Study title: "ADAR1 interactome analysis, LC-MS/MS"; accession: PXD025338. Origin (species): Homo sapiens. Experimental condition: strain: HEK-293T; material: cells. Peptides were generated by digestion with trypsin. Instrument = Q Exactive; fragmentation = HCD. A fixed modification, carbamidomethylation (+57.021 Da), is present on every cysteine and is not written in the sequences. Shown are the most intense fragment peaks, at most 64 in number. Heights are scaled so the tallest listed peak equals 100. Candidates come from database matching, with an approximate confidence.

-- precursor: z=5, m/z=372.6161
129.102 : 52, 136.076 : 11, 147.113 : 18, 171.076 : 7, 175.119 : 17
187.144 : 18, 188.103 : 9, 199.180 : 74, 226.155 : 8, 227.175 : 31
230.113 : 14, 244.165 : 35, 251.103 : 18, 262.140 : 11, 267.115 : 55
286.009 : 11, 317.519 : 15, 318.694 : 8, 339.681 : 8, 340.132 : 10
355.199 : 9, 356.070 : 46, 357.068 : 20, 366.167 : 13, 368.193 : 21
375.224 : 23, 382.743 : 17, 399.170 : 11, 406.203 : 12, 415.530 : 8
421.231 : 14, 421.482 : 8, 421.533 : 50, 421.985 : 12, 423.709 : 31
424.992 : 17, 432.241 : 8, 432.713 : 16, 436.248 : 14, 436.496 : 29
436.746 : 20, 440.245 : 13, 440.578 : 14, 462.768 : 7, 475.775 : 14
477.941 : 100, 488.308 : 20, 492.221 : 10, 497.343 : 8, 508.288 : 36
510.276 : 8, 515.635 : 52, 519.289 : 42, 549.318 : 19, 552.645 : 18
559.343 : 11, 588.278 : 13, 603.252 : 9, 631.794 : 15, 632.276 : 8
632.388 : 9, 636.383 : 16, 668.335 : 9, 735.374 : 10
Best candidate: VNTLIRPDGEKKAYVR
Estimated confidence: firm
Alternatives: none found
Modified residues: none
Share of listed intensity explained: 26%
Bonds covered: 9 of 15
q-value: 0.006
Source protein: Large ribosomal subunit protein uL23 (RPL23A, P62750)
Location: 124-139
Labelled peaks:
ion	m/z
imm Y	136.076
y1	175.119
y8^3	317.519
y5^2	318.694
y6^2	382.743
y11^3	440.245
y11^3+i	440.578
y8^2	475.775
y12^3	477.941
y4	508.288
y13^3	515.635
y14^3	549.318
y5	636.383